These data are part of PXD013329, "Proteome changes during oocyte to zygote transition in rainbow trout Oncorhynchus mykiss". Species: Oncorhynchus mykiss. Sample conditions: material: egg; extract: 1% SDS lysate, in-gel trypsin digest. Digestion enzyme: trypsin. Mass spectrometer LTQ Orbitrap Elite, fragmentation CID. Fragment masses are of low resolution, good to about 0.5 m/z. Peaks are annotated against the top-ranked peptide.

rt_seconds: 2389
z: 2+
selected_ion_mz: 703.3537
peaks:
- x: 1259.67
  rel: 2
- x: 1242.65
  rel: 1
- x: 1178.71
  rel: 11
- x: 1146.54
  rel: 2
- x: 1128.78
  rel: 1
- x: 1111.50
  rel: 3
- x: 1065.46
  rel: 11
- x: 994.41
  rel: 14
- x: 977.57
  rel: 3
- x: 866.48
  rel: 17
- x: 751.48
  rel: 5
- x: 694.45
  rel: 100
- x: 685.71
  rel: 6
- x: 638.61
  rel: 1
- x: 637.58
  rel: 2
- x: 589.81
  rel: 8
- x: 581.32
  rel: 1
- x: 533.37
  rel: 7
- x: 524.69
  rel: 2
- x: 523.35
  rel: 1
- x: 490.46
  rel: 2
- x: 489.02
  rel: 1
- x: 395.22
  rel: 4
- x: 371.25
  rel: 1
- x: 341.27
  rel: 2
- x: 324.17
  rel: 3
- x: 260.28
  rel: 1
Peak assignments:
y2: 260.28
b3-NH3: 324.17
b3: 341.27
b4-NH3: 395.22
y4: 490.46
b5-NH3: 523.35
y9²⁺: 533.37
y10²⁺: 589.81
p-H2O²⁺: 694.45
y6: 751.48
y7: 866.48
y8-NH3: 977.57
y8: 994.41
y9: 1065.46
b10: 1146.54
y10: 1178.71
b11-NH3: 1242.65
Assignment: QVLAQDC(cam)TTELK
Confidence: very strong
Elemental formula: C58H100N16O22S
Matched intensity: 91%
Bond coverage: 7 of 11
Observed mass: 1404.693 Da
Cleavage: one end was not made by the enzyme